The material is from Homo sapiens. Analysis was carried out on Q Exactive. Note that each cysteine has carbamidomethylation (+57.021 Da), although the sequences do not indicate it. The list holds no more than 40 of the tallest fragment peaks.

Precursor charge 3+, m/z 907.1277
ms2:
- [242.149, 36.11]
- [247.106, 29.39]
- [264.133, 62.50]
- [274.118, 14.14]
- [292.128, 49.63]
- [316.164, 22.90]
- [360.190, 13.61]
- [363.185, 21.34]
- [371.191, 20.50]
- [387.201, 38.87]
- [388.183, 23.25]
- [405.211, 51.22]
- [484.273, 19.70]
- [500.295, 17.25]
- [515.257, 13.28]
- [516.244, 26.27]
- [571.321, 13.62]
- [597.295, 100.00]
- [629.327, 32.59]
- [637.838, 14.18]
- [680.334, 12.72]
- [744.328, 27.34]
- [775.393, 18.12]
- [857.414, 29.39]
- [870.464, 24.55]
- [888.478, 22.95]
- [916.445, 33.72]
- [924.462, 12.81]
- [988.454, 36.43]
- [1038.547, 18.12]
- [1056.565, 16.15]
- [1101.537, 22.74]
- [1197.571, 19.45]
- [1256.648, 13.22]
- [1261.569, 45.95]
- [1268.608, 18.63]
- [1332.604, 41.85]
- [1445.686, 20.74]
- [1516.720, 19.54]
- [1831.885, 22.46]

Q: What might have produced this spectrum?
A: {"QYIQLELPAFALACLMLM[Oxidation]PHSEK": "99%"}

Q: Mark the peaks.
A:
- internal IQ, 242.149
- a(2), 264.133
- b(2)-H2O, 274.118
- b(2), 292.128
- internal PAF, 316.164
- y(3), 363.185
- internal QLE, 371.191
- b(3)-H2O, 387.201
- b(3)-NH3, 388.183
- b(3), 405.211
- internal IQLE, 484.273
- b(4)-H2O, 515.257
- b(4)-NH3, 516.244
- internal PAFALA, 571.321
- y(5), 597.295
- b(5)-NH3, 629.327
- y(6)-CH4SO, 680.334
- y(6), 744.328
- b(6), 775.393
- y(7), 857.414
- b(7)-H2O, 870.464
- b(7), 888.478
- y(16) 2+, 916.445
- y(8)-CH4SO, 924.462
- y(8), 988.454
- b(9)-H2O, 1038.547
- b(9), 1056.565
- y(9), 1101.537
- y(10)-CH4SO, 1197.571
- y(10), 1261.569
- y(11)-CH4SO, 1268.608
- y(11), 1332.604
- y(12), 1445.686
- y(13), 1516.720
- y(16), 1831.885

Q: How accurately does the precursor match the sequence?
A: Calculated m/z: 907.1267; error: +1.1 ppm.

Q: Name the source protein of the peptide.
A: Kinetochore-associated protein 1 (KNTC1, P50748), residues 2065 to 2087.